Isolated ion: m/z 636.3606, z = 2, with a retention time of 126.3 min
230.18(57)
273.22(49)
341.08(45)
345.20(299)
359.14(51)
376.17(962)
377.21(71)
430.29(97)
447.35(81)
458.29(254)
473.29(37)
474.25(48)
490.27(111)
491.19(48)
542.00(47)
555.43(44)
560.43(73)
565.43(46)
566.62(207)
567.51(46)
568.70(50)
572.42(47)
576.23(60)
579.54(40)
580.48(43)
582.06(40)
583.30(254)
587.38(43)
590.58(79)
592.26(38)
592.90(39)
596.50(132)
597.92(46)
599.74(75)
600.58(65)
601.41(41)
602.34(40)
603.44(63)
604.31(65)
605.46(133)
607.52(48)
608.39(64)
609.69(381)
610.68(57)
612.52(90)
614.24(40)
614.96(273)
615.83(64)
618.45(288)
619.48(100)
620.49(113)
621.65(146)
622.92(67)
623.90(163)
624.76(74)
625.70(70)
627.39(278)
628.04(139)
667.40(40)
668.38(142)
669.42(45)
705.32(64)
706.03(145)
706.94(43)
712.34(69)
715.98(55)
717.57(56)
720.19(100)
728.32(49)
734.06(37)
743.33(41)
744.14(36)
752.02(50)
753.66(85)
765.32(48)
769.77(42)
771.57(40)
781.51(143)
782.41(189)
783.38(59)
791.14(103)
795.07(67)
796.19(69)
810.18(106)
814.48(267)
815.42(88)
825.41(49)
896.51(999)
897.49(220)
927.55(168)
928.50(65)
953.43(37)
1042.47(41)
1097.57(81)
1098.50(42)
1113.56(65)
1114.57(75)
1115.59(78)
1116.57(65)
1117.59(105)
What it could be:
- [+229.1629]-DLPLIDGGSR (0.99)
Modified residues: a TMT 6/10/11-plex tag on the N-terminus | Elemental formula: C52[13C]4H95N14[15N]O18 | Monoisotopic mass: 1270.7084 Da | Precursor error: -1.4 ppm | Intensity explained: 40% | Backbone bonds with an ion: 7 of 9 | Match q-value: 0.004 | Source protein: Titin (Ttn, A2ASS6) | Species: Mus musculus | Neutral mass: 1270.707 Da | Residues the ladder does not order: G7-S9
Identified fragments: 376.17 [y4] | 604.31 [y6 +ID] | 814.48 [y8 +PL] | 927.55 [y9 +L] | 345.20 [b1 +[+229.1629]-D] | 458.29 [b2 +L] | 555.43 [b3 +P] | 668.38 [b4 +L] | 781.51 [b5 +I] | 896.51 [b6 +D] | 1097.57 [b9 +GGS] | 473.29 [y5-H2O] | 430.29 [a2] | 627.39 [precursor-H2O++] | 377.21 [y4 iso1] | 669.42 [b4 iso1] | 815.42 [y8 iso1] | 897.49 [b6 iso1] | 928.50 [y9 iso1] | 1098.50 [b9 iso1]

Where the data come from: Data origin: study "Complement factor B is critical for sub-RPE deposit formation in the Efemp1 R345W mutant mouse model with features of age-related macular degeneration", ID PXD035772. The material is from Mus musculus. The enzyme used for digestion was trypsin. Fragment spectra were generated by CID and measured on Orbitrap Fusion Lumos. MS2 resolution: low (0.5 m/z tolerance).